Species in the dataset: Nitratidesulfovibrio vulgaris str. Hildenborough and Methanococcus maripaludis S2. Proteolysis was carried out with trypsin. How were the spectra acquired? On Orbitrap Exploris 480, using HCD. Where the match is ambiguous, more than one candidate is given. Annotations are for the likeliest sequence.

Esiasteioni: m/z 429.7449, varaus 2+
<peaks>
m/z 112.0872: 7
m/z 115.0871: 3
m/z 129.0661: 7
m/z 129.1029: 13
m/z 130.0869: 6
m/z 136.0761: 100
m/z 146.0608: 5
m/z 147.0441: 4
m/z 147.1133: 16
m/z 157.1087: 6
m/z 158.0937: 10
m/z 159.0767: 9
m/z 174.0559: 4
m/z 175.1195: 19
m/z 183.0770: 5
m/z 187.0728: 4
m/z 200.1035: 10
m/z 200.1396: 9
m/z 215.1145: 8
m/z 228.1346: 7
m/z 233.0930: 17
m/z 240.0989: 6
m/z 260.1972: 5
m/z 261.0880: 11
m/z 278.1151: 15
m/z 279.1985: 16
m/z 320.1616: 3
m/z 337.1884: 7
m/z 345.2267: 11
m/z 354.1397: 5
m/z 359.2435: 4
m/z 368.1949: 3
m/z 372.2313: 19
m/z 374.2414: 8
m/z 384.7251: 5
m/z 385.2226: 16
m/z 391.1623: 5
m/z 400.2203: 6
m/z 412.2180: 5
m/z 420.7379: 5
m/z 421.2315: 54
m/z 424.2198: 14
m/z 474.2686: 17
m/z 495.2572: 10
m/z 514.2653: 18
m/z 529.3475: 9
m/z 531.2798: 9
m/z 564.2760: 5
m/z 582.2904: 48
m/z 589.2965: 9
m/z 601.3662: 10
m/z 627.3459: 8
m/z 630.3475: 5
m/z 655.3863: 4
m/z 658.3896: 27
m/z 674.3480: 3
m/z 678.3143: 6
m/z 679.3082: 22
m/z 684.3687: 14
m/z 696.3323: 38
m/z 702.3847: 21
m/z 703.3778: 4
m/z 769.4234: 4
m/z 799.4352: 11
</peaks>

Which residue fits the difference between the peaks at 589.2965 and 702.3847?
Delta = 113.0882; match: leucine or isoleucine (L/I) (residue mass 113.0841).

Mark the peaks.
175.12 is y1 +R, 345.23 is y3 +LG, 474.27 is y4 +E, 589.30 is y5 +D, 702.38 is y6 +L, 385.22 is b3 +RLD, 514.27 is b4 +E, 627.35 is b5 +L, 684.37 is b6 +G, 157.11 is y1-H2O, 158.09 is y1-NH3, 215.11 is y2-NH3, 368.19 is b3-NH3, 420.74 is p-H2O 2+, 421.23 is p-NH3 2+, 112.09 is immonium R-NH3

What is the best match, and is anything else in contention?
RLDELGR - 99%

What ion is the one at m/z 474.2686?
That's y4 at m/z 474.2686, in other words the last 4 residues (ELGR), charge 1+.

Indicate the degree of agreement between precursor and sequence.
+3.9 ppm, based on a calculated m/z of 429.7432.

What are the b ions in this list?
b3, b4, b5 and b6.